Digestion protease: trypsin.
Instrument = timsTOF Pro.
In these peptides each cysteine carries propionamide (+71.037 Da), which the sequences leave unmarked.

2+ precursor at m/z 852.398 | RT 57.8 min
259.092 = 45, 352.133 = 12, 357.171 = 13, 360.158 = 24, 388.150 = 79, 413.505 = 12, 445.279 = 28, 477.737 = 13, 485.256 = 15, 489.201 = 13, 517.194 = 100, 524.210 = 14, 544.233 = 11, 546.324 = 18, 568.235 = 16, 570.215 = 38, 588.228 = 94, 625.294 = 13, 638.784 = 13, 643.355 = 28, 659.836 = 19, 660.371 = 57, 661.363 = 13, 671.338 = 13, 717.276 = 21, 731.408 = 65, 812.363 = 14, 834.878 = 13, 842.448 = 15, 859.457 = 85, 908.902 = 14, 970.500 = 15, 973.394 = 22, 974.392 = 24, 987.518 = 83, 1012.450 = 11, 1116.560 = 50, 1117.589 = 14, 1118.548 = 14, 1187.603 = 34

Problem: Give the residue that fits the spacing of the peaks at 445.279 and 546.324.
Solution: The gap comes to 101.045. The residue that fits is threonine (T), residue mass 101.048.

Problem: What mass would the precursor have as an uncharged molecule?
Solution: The m/z less the proton mass (1.00728), all multiplied by 2, is 1702.781 Da.

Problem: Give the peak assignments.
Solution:
y4 445.279
y5 +T 546.324
y6 +N 660.371
y7 +A 731.408
y8 +Q 859.457
y9 +Q 987.518
y10 +E 1116.560
y11 +A 1187.603
b3 +(-17.03)-QFE 388.150
b4 +E 517.194
b5 +A 588.228
b6 +E 717.276
b8 +QQ 973.394
y8-NH3 842.448
y9-NH3 970.500
y9-H2O²⁺ 485.256
b5-H2O 570.215
a3 360.158
a4 489.201
int EE 259.092
b8 M+1 974.392

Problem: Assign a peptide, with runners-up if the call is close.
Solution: (-17.03)-QFEEAEQQANTNLAK
Match probability: 0.99

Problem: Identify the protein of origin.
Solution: Myosin-7B (MYH7B, A7E2Y1), residues 1930 to 1944.

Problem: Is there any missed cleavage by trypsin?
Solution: No missed sites.

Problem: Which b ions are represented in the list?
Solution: b3, b4, b5, b6 and b8.

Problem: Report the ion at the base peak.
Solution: At m/z 517.194 the ion is b4, which denotes the first 4 residues (QFEE), charge 1+.